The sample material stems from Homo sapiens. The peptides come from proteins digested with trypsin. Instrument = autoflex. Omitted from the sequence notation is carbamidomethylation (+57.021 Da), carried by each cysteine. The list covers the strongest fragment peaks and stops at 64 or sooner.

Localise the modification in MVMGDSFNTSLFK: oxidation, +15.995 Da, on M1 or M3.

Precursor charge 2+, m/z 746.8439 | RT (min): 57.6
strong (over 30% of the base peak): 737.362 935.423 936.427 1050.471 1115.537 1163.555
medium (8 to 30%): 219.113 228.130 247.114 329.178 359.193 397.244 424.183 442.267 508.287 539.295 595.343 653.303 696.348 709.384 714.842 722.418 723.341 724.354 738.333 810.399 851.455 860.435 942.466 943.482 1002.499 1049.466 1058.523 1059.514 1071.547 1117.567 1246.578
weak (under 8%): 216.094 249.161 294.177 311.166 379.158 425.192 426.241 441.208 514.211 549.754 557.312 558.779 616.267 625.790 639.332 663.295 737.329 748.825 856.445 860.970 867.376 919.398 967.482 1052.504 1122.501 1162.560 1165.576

Result: site M1, M(ox)VMGDSFNTSLFK. Localization to M1 is in line with b2 at 247.114 and y11 at 1246.578; localization to M3 is not.

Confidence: 98%
Annotation: 219.113 = a2, 247.114 = b2, 294.177 = y2, 549.754 = y10-NH3(2+), 595.343 = y5, 709.384 = y6, 714.842 = parent-CH4SO(2+), 738.333 = parent-NH3(2+), 856.445 = y7, 943.482 = y8, 1058.523 = y9, 1115.537 = y10, 1246.578 = y11